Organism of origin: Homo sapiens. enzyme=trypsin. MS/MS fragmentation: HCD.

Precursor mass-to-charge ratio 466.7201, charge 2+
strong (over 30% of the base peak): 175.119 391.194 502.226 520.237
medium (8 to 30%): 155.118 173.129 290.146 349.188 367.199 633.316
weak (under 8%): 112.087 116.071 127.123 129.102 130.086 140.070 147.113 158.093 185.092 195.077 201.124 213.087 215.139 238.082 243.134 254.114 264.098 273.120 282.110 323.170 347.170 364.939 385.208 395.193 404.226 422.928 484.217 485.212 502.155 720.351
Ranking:
1) [Gln->pyro-Glu]-QTSIETDR: confident, 99%
Formula: C37H61N11O17 | Theoretical neutral mass: 931.4247 Da | Explained intensity: 78% | Protein match: Rab5 GDP/GTP exchange factor (RABGEF1, Q9UJ41) | Taxon: Homo sapiens | Precursor neutral mass: 931.426 Da
Peak identities: 175.119 is y1, 290.146 is y2, 391.194 is y3, 520.237 is y4, 633.316 is y5, 720.351 is y6, 213.087 is b2, 158.093 is y1-NH3, 273.120 is y2-NH3, 502.226 is y4-H2O, 195.077 is b2-H2O, 282.110 is b3-H2O, 395.193 is b4-H2O, 185.092 is a2, 173.129 is int SI-CO, 201.124 is int SI, 215.139 is int IE-CO, 243.134 is int IE, 112.087 is imm. R-NH3